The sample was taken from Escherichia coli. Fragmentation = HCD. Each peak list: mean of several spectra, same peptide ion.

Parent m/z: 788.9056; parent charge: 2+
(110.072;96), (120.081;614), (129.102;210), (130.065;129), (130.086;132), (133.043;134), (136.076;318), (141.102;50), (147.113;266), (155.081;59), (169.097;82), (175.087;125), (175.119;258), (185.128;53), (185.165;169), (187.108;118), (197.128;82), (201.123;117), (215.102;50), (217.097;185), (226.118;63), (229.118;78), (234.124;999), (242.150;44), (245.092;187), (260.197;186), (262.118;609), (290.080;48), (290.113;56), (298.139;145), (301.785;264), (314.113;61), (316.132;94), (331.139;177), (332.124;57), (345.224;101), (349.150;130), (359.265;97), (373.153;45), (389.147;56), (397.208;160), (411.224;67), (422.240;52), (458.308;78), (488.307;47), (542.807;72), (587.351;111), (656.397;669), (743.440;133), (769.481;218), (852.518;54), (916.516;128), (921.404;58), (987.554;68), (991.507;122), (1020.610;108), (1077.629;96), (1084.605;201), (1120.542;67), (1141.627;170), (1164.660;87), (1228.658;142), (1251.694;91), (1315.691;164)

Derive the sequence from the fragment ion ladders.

At charge 2+, a precursor m/z of 788.9056 gives a neutral mass of 1575.797 Da.

y series read C-terminus first; origin at water plus a proton (19.018):
y1 147.113: +128.095 = K
y2 260.197: +113.084 = L/I
y3 359.265: +99.068 = V
y4 488.307: +129.042 = E
y6 656.397: +168.090 = a gap that may be A + P (this step gives no order)
y7 769.481: +113.084 = L/I
y8 916.516: +147.035 = M(+15.99)
y9 987.554: +71.038 = A
y10 1084.605: +97.051 = P
y11 1141.627: +57.022 = G
y12 1228.658: +87.031 = S
y13 1315.691: +87.033 = S
Gap from the last y ion to MH+: 261.11 = a gap that may be F + N (this step gives no order)

Stepping through the b ions from the N-terminus, beginning from a proton (1.007):
b2 262.118: +261.111 = a gap that may be F + N (this step gives no order)
b3 349.150: +87.032 = S
b? 921.404: +572.254 = a gap, left open

That gives <gap 261.111>SSGPAM(ox)L<gap 168.090>EVLK; these steps do not settle the rest. Read L as L or I.

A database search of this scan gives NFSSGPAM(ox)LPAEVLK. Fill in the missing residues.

261.111 Da is NF, whose residues add up to 261.111.
168.090 Da is PA, whose residues add up to 168.090.
Calculated mass 1575.797 Da; observed 1575.797 Da.

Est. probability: 0.99
Marked peaks: a2 (234.124), y6 (656.397), Imm-F (120.081), b2 (262.118), y1 (147.113), y7 (769.481), y1-18 (129.102), y10 (1084.605), b2-17 (245.092), y2 (260.197), b3-18 (331.139), y11 (1141.627), y13 (1315.691), int(PAEV) (397.208), int(PAE) (298.139), y12 (1228.658), y1-17 (130.086), b3 (349.150), y8 (916.516), int(EV-28) (201.123), y10-64 (1020.610), y3 (359.265), y11-64 (1077.629), int(PAM(ox)) (316.132), y13-64 (1251.694), y12-64 (1164.660), int(PA) (169.097), int(EV) (229.118), y10^2 (542.807), y9 (987.554), int(LPAE) (411.224), int(GPA) (226.118), int(GP) (155.081), b9 (921.404), b3-17 (332.124), y8-64 (852.518), int(PA-28) (141.102), y4 (488.307), int(GPAM(ox)) (373.153)